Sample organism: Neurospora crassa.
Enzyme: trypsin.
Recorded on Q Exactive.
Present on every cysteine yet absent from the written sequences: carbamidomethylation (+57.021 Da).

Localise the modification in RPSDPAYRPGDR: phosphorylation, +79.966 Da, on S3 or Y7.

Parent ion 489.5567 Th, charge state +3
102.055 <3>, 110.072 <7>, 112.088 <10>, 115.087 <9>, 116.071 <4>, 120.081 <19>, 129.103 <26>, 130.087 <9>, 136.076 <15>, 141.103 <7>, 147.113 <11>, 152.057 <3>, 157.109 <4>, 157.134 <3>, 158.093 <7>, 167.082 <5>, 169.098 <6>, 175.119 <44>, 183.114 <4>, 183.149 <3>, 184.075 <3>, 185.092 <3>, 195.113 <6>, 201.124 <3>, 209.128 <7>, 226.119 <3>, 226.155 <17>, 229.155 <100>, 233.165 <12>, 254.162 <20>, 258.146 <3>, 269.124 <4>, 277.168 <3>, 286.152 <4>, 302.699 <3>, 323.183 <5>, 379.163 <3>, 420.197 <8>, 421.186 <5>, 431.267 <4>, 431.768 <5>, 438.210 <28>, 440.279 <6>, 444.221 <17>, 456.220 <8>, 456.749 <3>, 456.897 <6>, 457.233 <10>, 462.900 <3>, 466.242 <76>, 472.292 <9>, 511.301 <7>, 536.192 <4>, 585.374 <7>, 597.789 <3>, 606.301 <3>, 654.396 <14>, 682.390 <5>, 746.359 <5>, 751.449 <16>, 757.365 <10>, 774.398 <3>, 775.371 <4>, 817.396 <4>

S3, not Y7, is consistent with y8^2+ at 466.242 and b4 at 536.192. Result: site S3, RPS[Phospho]DPAYRPGDR.

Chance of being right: 99%
Assigned peaks:
112.088 imm R-17
136.076 imm Y
157.109 y1-18
158.093 y1-17
175.119 y1
254.162 b2
323.183 b3-98
438.210 b4-98
444.221 y4
456.897 p-98^3+
457.233 y8-18^2+
466.242 y8^2+
536.192 b4
597.789 b11-98^2+
606.301 b6-98
746.359 y6-17
817.396 y7-17